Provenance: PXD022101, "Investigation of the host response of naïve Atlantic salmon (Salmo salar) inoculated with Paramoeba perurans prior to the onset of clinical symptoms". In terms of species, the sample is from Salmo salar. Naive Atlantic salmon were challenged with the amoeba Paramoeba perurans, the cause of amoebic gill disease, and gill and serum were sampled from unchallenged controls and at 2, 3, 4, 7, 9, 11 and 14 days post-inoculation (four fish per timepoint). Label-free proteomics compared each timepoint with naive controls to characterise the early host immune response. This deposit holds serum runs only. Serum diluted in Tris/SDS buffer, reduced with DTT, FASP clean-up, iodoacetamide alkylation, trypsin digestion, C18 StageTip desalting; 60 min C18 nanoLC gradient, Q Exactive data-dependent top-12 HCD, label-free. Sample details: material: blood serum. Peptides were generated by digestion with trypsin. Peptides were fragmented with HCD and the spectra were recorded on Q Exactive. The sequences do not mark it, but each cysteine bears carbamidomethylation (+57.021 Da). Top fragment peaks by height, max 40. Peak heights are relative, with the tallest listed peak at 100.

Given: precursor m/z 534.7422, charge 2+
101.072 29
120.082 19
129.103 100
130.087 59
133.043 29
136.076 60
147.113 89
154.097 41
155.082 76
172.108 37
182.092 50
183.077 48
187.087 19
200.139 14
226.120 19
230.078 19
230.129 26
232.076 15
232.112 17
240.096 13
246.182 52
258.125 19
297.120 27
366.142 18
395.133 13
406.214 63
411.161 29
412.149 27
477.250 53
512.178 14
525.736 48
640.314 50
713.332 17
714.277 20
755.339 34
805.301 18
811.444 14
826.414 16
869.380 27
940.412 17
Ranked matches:
1. QANDYACVK (prob. 0.99)
Chemical formula: C44H69N13O16S
Monoisotopic mass: 1067.4706 Da
Precursor mass error: -0.7 ppm
Explained intensity: 72%
Cleavages seen: 8 of 8
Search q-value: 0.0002
Fragment annotation:
101.072	a1
129.103	y1-H2O
130.087	y1-NH3
133.043	imm. C(cam)
136.076	imm. Y
147.113	y1
172.108	a2
182.092	b2-H2O
183.077	b2-NH3
230.078	internal ND
232.076	internal AC
246.182	y2
297.120	b3-NH3
406.214	y3
411.161	b4-H2O
412.149	b4-NH3
477.250	y4
525.736	precursor-H2O²⁺
640.314	y5
755.339	y6
805.301	b7-H2O
869.380	y7
940.412	y8